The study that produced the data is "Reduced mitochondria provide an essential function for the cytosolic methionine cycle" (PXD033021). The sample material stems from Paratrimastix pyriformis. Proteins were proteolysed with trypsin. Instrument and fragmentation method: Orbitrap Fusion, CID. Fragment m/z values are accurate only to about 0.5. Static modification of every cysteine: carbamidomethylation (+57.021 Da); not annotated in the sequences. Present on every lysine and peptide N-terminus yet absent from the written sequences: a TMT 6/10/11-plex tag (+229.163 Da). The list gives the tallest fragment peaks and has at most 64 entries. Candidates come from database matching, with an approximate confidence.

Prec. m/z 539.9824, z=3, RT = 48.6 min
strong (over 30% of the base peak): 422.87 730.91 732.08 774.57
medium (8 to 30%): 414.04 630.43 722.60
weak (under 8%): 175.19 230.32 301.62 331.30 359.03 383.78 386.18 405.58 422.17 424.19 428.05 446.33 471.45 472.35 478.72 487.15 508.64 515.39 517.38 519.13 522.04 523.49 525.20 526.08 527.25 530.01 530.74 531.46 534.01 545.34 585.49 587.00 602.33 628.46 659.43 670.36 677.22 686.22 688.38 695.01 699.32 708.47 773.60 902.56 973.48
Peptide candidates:
1. ESVGGDQAIKR	99%
Formula: C63[13C]8H122N18[15N]2O22
Bonds covered: 8 of 10
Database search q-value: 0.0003
Source protein: Hercynylcysteine sulfoxide lyase (PAPYR_1008, A0ABQ8UU57)
Organism: Paratrimastix pyriformis
Measured neutral mass: 1616.925 Da
Ions assigned: 175.19 y1, 422.87 y5(2+), 587.00 y9(2+), 630.43 y10(2+), 446.33 b2, 545.34 b3, 602.33 b4, 659.43 b5, 774.57 b6, 973.48 b8, 722.60 b10(2+), 515.39 y2-NH3, 628.46 y3-NH3, 414.04 y5-H2O(2+), 534.01 precursor-H2O(3+)